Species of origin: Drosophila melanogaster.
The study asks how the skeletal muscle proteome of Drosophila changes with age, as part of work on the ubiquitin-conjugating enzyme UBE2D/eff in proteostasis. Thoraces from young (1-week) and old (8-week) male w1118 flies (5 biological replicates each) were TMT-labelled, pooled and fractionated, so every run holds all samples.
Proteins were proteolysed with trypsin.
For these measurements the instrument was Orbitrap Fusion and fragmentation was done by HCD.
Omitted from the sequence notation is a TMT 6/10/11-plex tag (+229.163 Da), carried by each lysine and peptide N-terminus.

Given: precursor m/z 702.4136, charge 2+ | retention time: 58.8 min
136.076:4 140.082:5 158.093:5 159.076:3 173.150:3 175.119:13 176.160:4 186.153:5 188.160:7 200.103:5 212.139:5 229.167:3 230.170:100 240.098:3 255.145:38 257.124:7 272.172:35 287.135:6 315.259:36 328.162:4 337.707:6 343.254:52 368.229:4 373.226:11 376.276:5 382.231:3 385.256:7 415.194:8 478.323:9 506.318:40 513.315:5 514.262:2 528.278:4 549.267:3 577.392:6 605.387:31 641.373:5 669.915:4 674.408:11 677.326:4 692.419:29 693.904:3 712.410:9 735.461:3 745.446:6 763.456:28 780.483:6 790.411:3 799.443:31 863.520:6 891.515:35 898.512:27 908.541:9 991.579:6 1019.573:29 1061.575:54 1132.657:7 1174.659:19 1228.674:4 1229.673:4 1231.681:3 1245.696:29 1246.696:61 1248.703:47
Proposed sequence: LYVSAQQIPR
Match probability: 99%
Also possible: n/a
Theoretical neutral mass: 1402.8135 Da
Precursor mass error: -0.6 ppm
Matched intensity: 73%
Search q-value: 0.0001
Protein match: Tenectin isoform 1 (tnc, D0UGE6)
Protein positions: 2671-2680
Neutral mass: 1402.813 Da
Ions assigned: Imm-Y (136.076); y1-NH3 (158.093); int(SA) (159.076); y1 (175.119); int(AQ) (200.103); tag ion (230.170); y2-NH3 (255.145); int(QQ) (257.124); y2 (272.172); int(SAQ) (287.135); a1 (315.259); int(AQQ) (328.162); b1 (343.254); y3-NH3 (368.229); y3 (385.256); int(SAQQ) (415.194); a2 (478.323); b2 (506.318); y4 (513.315); a3 (577.392); b3 (605.387); y5 (641.373); b4-H2O (674.408); b4 (692.419); p-NH3 2+ (693.904); y6 (712.410); a5 (735.461); b5-H2O (745.446); b5 (763.456); y7 (799.443); a6 (863.520); b6 (891.515); y8 (898.512); a7 (991.579); b7 (1019.573); y9 (1061.575); b8 (1132.657)